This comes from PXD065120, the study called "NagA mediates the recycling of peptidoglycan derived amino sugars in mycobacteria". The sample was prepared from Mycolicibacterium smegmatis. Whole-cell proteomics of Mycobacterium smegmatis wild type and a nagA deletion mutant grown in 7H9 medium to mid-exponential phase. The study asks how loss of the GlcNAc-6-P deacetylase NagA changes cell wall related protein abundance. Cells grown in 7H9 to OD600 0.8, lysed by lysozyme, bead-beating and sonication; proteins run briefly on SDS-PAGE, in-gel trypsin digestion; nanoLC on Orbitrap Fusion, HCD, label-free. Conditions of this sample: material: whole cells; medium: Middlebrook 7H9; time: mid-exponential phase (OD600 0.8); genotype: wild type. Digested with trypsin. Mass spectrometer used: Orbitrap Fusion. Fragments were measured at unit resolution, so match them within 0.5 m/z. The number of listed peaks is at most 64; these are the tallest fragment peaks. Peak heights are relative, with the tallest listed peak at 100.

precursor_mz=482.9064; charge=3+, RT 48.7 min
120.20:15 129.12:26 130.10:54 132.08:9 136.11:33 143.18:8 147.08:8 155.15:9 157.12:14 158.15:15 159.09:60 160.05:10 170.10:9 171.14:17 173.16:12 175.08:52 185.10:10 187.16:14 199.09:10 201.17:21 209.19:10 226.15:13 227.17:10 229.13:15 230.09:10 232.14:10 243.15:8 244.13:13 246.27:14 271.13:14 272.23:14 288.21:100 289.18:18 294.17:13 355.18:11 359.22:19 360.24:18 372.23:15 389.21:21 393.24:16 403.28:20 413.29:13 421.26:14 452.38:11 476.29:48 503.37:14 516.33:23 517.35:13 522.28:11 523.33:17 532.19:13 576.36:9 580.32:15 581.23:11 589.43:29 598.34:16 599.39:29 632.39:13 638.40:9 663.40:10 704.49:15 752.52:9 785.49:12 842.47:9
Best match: KNEPEWM[Oxidation]LDIR (0.99)
Modified residues: oxidation on M7
Molecular formula: C63H99N17O20S
Monoisotopic mass: 1445.6973 Da
Precursor error: +0.0 ppm
Intensity explained: 31%
Species: Mycolicibacterium smegmatis
Neutral mass: 1445.697 Da
Peak assignments: 175.08 = y1, 288.21 = y2, 403.28 = y3, 516.33 = y4, 663.40 = y5, 243.15 = b2, 372.23 = b3, 598.34 = b5, 157.12 = y1-H2O, 158.15 = y1-NH3, 355.18 = b3-NH3, 580.32 = b9^2 or b5-H2O, 159.09 = imm W